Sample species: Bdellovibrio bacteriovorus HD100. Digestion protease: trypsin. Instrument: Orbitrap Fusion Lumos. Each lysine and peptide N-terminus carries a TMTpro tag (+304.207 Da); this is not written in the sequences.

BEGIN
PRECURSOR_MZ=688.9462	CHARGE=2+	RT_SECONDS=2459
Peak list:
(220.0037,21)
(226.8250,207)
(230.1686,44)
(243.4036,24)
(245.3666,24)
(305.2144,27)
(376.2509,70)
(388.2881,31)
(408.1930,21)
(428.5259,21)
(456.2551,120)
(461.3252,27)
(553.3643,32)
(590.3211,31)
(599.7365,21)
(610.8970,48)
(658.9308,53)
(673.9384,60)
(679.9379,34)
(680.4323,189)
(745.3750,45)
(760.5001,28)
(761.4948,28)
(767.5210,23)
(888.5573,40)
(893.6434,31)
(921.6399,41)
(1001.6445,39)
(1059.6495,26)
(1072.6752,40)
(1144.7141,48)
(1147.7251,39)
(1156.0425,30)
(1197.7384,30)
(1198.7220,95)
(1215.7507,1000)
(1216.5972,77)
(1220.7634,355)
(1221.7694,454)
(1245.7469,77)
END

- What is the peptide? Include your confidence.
  ALKPSPR
Conf.: 98%
Other contenders: none close

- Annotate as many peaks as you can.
  cleaved tag 305.21 | b1 376.25 | y4 456.26 | b5^2 553.36 | parent-H2O^2 679.94 | parent-NH3^2 680.43 | y5 888.56 | a3 893.64 | b3 921.64 | y6 1001.64

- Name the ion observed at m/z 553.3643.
  m/z 553.3643 is b5^2: the first 5 residues (ALKPS), charge 2+.